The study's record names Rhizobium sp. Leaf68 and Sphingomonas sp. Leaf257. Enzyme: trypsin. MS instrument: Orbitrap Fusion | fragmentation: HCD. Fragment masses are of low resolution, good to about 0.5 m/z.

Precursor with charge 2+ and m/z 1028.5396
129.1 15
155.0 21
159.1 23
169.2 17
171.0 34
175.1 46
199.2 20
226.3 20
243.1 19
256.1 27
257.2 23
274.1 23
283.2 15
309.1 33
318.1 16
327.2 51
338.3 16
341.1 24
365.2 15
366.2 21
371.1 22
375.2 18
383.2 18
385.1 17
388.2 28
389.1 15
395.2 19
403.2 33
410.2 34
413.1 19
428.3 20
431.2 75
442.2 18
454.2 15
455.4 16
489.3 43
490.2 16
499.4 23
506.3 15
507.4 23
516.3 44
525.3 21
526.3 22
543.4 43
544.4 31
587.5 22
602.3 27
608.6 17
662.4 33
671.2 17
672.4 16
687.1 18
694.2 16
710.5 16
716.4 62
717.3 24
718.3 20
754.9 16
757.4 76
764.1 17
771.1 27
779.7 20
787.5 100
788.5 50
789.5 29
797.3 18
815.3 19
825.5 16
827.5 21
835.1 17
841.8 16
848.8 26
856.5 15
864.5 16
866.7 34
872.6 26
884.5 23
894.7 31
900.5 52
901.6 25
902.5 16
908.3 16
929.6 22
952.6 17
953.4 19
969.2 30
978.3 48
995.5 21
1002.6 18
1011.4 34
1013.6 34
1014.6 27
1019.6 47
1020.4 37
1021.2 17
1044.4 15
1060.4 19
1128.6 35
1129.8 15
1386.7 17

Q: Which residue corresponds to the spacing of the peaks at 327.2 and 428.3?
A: The peaks are 101.1 apart, matching threonine (T) with residue mass 101.0.

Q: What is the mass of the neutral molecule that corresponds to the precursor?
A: A neutral mass of 2055.065 Da follows from (m/z − 1.00728) × 2.

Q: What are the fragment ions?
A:
* 171.0 = a2
* 175.1 = y1
* 199.2 = b2
* 256.1 = b3
* 274.1 = y2
* 309.1 = b4-H2O
* 327.2 = b4
* 388.2 = y3
* 410.2 = b5-H2O
* 428.3 = b5
* 489.3 = y4
* 490.2 = y4 iso1
* 525.3 = b6-H2O
* 543.4 = b6
* 602.3 = y5
* 671.2 = b7
* 716.4 = y6
* 717.3 = y6 iso1
* 757.4 = y14²⁺
* 787.5 = y7
* 788.5 = y7 iso1
* 797.3 = b9-H2O
* 815.3 = b9
* 900.5 = y8
* 901.6 = y8 iso1
* 929.6 = y18²⁺
* 978.3 = y19²⁺
* 1013.6 = y9
* 1014.6 = y9 iso1
* 1019.6 = p-H2O²⁺
* 1128.6 = y10
* 1129.8 = y10 iso1

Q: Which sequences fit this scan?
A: TPGATDQGSIDLIANLTNVR
Posterior probability: 99%
Also possible: none close

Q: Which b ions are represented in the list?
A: b2, b3, b4, b5, b6, b7 and b9.